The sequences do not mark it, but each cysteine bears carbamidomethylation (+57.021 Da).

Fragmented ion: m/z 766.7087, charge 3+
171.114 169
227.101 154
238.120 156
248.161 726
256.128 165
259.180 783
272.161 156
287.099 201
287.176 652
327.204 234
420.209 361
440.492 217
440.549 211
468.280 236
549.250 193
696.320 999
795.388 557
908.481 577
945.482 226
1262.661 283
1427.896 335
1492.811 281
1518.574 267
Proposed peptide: DGNDYSLGLTPTGVLVFEGDTK
Match confidence: 90%
Modifications: none
Elemental formula: C101H156N24O37
Theoretical neutral mass: 2297.1063 Da
Precursor mass error: -0.9 ppm
Intensity explained: 59%
Bond coverage: 8 of 21
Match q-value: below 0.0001
Source protein: Band 4.1-like protein 5 (EPB41L5, Q9HCM4)
Protein positions: 241-262
Species: Homo sapiens
Precursor neutral mass: 2297.104 Da
Labelled peaks: int(LG) (171.114), int(PTG-H2O) (238.120), y2 (248.161), int(PTG) (256.128), int(GLT) (272.161), b3 (287.099), y4 (420.209), int(PTGVL) (468.280), y5 (549.250), y6 (696.320), y7 (795.388), y8 (908.481), y12 (1262.661)

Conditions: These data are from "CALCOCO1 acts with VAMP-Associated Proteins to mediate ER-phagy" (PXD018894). The sample originates from Homo sapiens. Conditions of this sample: strain: Flp-In T-REx HEK293; material: cell lysate; genotype: stable expression of EGFP-CALCOCO1; treatment: bait: EGFP-CALCOCO1; extract: GFP immunoprecipitate. Peptides were produced with trypsin as the protease. The instrument was Q Exactive, and the fragmentation method was HCD.